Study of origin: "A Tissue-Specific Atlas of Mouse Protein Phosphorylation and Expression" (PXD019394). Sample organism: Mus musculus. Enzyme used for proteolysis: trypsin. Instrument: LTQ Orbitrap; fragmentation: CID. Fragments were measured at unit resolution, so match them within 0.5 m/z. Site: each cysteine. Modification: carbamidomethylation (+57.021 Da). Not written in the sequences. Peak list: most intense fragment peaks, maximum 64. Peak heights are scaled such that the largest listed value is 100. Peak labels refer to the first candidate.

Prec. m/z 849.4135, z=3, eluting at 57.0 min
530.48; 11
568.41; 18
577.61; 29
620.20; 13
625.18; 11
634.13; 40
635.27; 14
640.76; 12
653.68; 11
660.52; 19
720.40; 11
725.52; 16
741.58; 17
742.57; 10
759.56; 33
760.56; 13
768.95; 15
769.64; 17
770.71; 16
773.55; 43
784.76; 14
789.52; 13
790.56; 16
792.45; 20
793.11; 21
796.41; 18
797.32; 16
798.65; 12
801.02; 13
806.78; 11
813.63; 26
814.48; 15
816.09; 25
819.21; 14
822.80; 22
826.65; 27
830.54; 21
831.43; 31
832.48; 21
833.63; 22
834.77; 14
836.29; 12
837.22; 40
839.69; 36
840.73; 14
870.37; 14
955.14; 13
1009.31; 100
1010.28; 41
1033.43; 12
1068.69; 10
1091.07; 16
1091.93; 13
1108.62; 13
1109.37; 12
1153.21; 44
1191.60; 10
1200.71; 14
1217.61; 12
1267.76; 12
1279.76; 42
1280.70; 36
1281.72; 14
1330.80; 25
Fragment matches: y12²⁺ at 640.76 | y20²⁺ at 1091.07 | y21³⁺ at 773.55 | b7 at 796.41 | b11²⁺ at 634.13 | b14²⁺ at 769.64 | b16²⁺ at 870.37 | b20²⁺ at 1108.62 | b22²⁺ at 1200.71 | y9 or y19²⁺ at 1009.31
Putative peptide: LDHYPAVGYHLPSSSDTLFN(deam)SPK, probability 0.50; none of these, probability 0.50
Precursor neutral mass: 2545.219 Da